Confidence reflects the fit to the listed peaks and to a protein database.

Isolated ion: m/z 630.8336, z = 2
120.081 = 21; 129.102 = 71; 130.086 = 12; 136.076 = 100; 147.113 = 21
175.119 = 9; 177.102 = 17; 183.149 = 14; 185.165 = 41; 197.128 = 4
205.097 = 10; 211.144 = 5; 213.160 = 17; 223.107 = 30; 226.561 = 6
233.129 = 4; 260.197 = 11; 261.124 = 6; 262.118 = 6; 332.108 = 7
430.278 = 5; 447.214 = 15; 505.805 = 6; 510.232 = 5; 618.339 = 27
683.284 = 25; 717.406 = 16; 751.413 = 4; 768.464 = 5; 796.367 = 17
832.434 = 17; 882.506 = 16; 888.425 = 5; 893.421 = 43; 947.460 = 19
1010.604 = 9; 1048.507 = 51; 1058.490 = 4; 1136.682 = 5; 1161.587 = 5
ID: VLTN[Deamidated]DVGMGVVR [firm]
Elemental formula: C53H93N15O18S
Mass error: -1.4 ppm
Share of listed intensity explained: 30%
Cleavages seen: 8 of 11
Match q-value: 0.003
Protein: Urocanate hydratase (hutU, H9UEG2)
Species: Fervidobacterium pennivorans
Observed mass: 1259.653 Da
Residues the ladder does not order: G7-M8, G9-V11
Annotation: y_1 175.119, y_4 430.278, y_6 618.339, y_7 717.406, y_8 832.434, y_9 947.460, y_10 1048.507, y_11 1161.587, b_2 213.160, a_2 185.165, TN[Deamidated]D internal 332.108

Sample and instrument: Sample species: Fervidobacterium pennivorans DSM 9078. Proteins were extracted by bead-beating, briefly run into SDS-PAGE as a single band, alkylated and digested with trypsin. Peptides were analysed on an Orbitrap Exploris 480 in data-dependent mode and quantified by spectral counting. The sample: strain: DSM 9078; genome: CP003260. Proteins were proteolysed with trypsin. MS/MS acquired on Orbitrap Exploris 480.